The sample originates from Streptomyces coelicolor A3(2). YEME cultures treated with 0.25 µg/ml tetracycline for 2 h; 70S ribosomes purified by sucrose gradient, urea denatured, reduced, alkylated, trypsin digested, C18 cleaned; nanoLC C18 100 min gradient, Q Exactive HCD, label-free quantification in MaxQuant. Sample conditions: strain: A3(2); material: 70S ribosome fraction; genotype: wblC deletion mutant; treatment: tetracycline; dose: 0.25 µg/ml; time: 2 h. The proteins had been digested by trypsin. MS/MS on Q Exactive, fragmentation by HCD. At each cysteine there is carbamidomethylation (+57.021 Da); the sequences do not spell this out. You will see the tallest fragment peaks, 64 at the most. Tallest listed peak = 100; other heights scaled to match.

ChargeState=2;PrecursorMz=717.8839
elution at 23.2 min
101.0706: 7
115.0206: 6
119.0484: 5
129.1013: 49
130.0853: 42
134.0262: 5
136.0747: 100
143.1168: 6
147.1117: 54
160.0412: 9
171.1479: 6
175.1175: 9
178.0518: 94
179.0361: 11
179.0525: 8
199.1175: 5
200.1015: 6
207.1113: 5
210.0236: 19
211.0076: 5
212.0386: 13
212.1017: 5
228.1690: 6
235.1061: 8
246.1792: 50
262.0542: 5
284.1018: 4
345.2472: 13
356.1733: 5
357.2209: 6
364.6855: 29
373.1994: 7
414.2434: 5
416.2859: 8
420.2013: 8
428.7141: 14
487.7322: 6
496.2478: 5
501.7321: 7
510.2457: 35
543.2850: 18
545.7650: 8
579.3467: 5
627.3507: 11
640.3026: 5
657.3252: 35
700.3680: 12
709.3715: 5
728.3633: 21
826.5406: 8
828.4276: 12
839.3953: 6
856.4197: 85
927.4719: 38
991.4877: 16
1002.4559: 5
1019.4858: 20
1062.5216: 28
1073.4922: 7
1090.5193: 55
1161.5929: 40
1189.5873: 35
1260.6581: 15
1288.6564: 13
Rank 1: RSLGENAQYAVVK - very high
Modifications: none
Formula: C62H103N19O20
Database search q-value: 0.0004
Protein match: Large ribosomal subunit protein uL10 (rplJ, P41103)
Protein positions: 41-53
Protein's organism: Streptomyces coelicolor
Measured neutral mass: 1433.753 Da
Matched peaks:
imm Y	136.0747
b8	856.4197
b10	1090.5193
y1	147.1117
y2	246.1792
y1-H2O	129.1013
y1-NH3	130.0853
a11	1161.5929
b11	1189.5873
b9^2	510.2457
b6	657.3252
b7^2	364.6855
a10	1062.5216
b7	728.3633
b9	1019.4858
b5	543.2850
a9	991.4877
y12-H2O	1260.6581
b8^2	428.7141
y3	345.2472
b12	1288.6564
a7	700.3680
a8	828.4276
int. YA	235.1061
b10^2	545.7650
y4	416.2859
b8-NH3^2	420.2013
b9-NH3^2	501.7321
imm Q	101.0706
b10-NH3	1073.4922
y2-H2O	228.1690
b8-NH3	839.3953
b3	357.2209
int. AQ	200.1015
b9-NH3	1002.4559
y5	579.3467
b4	414.2434
b6-NH3	640.3026
int. YA-CO	207.1113
b7-NH3^2	356.1733
precursor-NH3^2	709.3715